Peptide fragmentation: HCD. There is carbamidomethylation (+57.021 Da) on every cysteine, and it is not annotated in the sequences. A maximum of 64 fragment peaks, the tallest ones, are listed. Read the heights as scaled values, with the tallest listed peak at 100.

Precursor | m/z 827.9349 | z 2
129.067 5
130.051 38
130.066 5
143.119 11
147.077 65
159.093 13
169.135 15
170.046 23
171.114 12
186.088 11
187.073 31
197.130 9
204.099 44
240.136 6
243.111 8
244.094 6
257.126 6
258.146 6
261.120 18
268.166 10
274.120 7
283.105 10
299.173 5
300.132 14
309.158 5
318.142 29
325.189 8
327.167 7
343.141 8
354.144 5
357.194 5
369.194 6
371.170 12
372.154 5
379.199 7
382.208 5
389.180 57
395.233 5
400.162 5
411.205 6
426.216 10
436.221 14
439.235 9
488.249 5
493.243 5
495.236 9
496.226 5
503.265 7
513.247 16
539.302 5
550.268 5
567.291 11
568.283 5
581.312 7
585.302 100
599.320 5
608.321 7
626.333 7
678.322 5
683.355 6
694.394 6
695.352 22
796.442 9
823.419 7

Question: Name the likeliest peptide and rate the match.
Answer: GLSSWLGLQQPVAGGGQ
Reliability: 99%

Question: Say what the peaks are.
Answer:
y1-H2O	129.067
y1-NH3	130.051
a2	143.119
y1	147.077
imm. W	159.093
int(PV-CO)	169.135
b2	171.114
y2-H2O	186.088
y2-NH3	187.073
int(PV)	197.130
y2	204.099
b3-H2O	240.136
y3-H2O	243.111
y3-NH3	244.094
int(QQ)	257.126
b3	258.146
y3	261.120
int(PVA)	268.166
int(SW)	274.120
int(GLQ)	299.173
y4-H2O	300.132
y4	318.142
int(QPV)	325.189
b4-H2O	327.167
int(WLG)	357.194
y5-NH3	372.154
int(PVAGG)	382.208
y5	389.180
int(PVAGGG)	439.235
y6	488.249
b5-H2O	513.247
y7	585.302
b6-H2O	626.333
b7-H2O	683.355
b8-H2O	796.442

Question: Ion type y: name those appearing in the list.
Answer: y1, y2, y3, y4, y5, y6 and y7.

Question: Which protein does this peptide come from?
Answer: Synapse-associated protein 1 (SYAP1, Q96A49), residues 4 to 20.

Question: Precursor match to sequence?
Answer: Theoretical m/z = 827.9310, thus error = +4.7 ppm.